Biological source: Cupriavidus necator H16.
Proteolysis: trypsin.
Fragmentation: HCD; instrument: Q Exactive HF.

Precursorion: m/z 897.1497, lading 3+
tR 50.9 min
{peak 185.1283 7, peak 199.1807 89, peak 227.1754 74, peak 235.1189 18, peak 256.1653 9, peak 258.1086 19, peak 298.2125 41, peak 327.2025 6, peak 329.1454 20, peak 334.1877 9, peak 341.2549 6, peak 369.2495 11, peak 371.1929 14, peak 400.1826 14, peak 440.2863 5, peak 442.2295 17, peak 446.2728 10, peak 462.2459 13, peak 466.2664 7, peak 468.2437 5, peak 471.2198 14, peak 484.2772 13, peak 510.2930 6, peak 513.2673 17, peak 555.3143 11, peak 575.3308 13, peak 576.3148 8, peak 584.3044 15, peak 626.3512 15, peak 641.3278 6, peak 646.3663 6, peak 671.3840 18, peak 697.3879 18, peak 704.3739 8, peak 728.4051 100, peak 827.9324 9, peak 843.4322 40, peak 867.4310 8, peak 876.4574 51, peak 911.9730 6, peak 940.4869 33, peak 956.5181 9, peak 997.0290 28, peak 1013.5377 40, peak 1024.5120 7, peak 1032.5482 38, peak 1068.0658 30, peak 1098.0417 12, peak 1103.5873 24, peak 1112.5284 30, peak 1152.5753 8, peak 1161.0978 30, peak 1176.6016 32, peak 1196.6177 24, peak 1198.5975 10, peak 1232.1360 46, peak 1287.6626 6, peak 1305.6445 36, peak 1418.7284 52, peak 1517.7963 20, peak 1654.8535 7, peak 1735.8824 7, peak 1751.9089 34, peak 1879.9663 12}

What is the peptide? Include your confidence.
LLAADAAAIGAPHVIEYGIDGPGAATVR (prob. 99%)

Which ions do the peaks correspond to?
{"185.1283": "int. LA", "199.1807": "a2", "227.1754": "b2", "235.1189": "int. PH", "256.1653": "int. LAA", "258.1086": "int. AAD", "298.2125": "b3", "327.2025": "int. AAAI", "329.1454": "int. AADA", "334.1877": "int. PHV", "341.2549": "a4", "369.2495": "b4", "371.1929": "int. LAAD", "446.2728": "y4", "466.2664": "b5-H2O", "484.2772": "b5", "555.3143": "b6", "576.3148": "int. PHVIE", "626.3512": "b7", "671.3840": "y7", "697.3879": "b8", "728.4051": "y8", "827.9324": "y16²⁺", "843.4322": "y9", "876.4574": "y17²⁺", "911.9730": "y18²⁺", "940.4869": "y19²⁺", "956.5181": "y10", "997.0290": "y20²⁺", "1013.5377": "y11", "1032.5482": "y21²⁺", "1068.0658": "y22²⁺", "1103.5873": "y23²⁺", "1152.5753": "y24-NH3²⁺", "1161.0978": "y24²⁺", "1176.6016": "y12", "1196.6177": "y25²⁺", "1232.1360": "y26²⁺", "1305.6445": "y13", "1418.7284": "y14", "1517.7963": "y15", "1654.8535": "y16", "1751.9089": "y17", "1879.9663": "y19"}

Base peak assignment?
What appears at m/z 728.4051 is y8, namely the last 8 residues (GPGAATVR), charge 1+.

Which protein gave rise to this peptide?
UDP-N-acetylmuramoyl-L-alanyl-D-glutamate--2,6-diaminopimelate ligase (murE, Q0K6L9), residues 256 to 283.